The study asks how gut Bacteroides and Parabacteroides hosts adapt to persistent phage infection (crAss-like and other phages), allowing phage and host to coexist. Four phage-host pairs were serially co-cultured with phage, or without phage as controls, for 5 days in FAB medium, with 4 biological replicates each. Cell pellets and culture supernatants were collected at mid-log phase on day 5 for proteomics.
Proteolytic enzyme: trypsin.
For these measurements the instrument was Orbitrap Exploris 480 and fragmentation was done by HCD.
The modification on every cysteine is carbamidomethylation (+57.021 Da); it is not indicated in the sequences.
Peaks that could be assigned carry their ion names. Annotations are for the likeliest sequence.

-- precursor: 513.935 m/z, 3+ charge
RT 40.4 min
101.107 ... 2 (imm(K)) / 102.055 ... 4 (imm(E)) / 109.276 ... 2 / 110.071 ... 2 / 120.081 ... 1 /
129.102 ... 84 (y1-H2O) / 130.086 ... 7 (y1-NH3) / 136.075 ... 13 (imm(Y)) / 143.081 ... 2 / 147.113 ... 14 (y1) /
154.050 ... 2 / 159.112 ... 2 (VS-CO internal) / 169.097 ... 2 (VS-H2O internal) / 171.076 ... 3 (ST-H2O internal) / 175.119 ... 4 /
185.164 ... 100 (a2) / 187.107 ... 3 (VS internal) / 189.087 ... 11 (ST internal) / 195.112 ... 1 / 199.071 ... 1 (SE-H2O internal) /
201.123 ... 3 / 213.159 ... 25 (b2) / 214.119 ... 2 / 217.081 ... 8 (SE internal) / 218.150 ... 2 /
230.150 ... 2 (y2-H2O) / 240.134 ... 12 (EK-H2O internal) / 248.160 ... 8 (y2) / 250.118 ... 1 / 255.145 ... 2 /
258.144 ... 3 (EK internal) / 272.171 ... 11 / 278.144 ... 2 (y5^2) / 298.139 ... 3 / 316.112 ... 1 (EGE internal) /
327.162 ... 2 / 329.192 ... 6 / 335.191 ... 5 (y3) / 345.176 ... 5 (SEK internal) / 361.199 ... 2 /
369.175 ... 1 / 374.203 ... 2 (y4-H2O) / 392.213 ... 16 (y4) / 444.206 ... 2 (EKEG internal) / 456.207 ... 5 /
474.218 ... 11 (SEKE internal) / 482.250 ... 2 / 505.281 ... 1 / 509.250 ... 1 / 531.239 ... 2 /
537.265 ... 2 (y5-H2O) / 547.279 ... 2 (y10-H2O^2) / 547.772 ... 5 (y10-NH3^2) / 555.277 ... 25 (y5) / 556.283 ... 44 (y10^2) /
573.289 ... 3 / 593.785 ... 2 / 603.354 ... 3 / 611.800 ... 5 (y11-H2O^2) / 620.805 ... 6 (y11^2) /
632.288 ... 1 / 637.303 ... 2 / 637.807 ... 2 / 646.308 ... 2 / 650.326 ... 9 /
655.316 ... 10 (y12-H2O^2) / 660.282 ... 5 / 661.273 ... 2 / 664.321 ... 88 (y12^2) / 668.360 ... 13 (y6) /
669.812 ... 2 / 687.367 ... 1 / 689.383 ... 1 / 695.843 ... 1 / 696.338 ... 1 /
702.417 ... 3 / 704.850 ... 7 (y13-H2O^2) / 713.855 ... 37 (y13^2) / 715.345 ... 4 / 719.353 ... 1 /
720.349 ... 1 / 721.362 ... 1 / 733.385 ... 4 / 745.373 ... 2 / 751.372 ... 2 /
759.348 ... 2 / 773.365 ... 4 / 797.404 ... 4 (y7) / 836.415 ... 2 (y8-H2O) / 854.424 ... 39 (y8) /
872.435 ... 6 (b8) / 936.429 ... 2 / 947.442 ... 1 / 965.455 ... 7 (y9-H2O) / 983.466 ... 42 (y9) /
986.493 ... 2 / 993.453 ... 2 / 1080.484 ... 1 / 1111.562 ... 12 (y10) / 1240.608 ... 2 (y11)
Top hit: IVSEKEGEIYGSTK, probability 99%
Formula: C67H110N16O25
Calculated monoisotopic mass: 1538.7828 Da
Bonds covered: 13 of 13
Measured neutral mass: 1538.783 Da
Residues whose order the peaks leave open: none